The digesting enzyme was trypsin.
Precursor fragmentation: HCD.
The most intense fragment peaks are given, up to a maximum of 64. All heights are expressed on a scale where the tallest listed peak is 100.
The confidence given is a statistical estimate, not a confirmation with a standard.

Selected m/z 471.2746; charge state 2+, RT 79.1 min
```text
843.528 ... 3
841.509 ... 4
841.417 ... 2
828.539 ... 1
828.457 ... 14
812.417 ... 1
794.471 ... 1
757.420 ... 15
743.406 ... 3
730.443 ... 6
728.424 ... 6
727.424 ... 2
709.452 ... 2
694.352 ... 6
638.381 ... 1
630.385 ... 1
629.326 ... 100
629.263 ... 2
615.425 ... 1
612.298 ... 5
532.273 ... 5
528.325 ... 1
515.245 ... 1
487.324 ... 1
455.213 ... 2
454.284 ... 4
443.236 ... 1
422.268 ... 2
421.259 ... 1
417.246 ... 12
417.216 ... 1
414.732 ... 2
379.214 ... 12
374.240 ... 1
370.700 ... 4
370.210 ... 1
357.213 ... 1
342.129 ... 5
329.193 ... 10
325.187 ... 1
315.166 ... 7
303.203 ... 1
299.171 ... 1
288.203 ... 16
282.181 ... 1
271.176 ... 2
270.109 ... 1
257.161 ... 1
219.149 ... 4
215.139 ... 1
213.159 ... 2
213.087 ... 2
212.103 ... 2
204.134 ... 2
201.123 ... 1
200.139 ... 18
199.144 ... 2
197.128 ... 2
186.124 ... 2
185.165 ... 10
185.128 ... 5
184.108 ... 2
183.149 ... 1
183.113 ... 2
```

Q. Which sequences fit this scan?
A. IAKPDEIR
Confidence in the match: 0.99
Other possibilities: -

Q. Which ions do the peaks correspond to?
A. [(185.128, "b2"), (197.128, "b4-NH3 2+"), (200.139, "int. AK"), (213.087, "int. PD"), (271.176, "y2-NH3"), (288.203, "y2"), (315.166, "y5 2+"), (342.129, "int. PDE"), (370.210, "y6-H2O 2+"), (370.700, "y6-NH3 2+"), (379.214, "y6 2+"), (414.732, "y7 2+"), (417.246, "y3"), (455.213, "int. PDEI"), (515.245, "y4-NH3"), (532.273, "y4"), (612.298, "y5-NH3"), (629.326, "y5"), (757.420, "y6"), (828.457, "y7")]

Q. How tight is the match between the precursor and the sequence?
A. theoretical_mz=471.2744; error=+0.5 ppm.

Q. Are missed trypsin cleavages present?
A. Missed cleavages: none.

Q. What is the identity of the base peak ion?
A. At m/z 629.326: y5, corresponding to the last 5 residues (PDEIR), charge 1+.

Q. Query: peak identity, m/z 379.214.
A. The ion observed at m/z 379.214 is y6 2+. It represents the last 6 residues (KPDEIR), charge 2+.